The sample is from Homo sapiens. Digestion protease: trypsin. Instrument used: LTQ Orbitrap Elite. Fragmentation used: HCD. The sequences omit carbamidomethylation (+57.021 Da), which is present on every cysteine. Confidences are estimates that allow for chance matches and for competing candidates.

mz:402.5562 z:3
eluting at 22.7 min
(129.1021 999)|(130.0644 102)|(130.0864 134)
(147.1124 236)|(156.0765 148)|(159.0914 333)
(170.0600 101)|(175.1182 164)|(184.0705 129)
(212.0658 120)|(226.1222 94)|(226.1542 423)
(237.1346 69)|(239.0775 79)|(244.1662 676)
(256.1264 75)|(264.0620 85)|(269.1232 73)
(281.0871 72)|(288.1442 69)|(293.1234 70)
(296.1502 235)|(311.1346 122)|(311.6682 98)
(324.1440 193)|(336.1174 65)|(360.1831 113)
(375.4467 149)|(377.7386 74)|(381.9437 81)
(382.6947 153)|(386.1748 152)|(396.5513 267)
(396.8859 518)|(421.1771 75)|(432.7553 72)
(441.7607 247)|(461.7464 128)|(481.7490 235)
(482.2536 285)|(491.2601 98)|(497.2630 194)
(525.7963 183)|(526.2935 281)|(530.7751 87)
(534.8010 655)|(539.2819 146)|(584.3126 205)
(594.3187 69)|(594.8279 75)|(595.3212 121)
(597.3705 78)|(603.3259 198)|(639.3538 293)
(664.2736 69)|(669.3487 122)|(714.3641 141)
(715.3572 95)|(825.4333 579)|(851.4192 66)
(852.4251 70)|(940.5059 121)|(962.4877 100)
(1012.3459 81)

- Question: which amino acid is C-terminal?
  Lysine, written K.

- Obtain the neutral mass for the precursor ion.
  First m/z − 1.00728, then × 3: 1204.647 Da.

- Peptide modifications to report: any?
  No.

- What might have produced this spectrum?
  HWERPQKPK (prob. 99%)

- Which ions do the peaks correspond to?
  y1 147.1124; y2 244.1662; y5 597.3705; y7++ 441.7607; y8++ 534.8010; b2 324.1440; b7 962.4877; b7++ 481.7490; y1-H2O 129.1021; y1-NH3 130.0864; y2-H2O 226.1542; y7-H2O++ 432.7553; y8-H2O++ 525.7963; y8-NH3++ 526.2935; a2 296.1502; precursor-H2O+++ 396.5513; precursor-NH3+++ 396.8859; precursor++ 603.3259; imm. W 159.0914; b7++ isotope 482.2536

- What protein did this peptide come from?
  Alpha-2-macroglobulin (A2M, P01023), residues 1182 to 1190.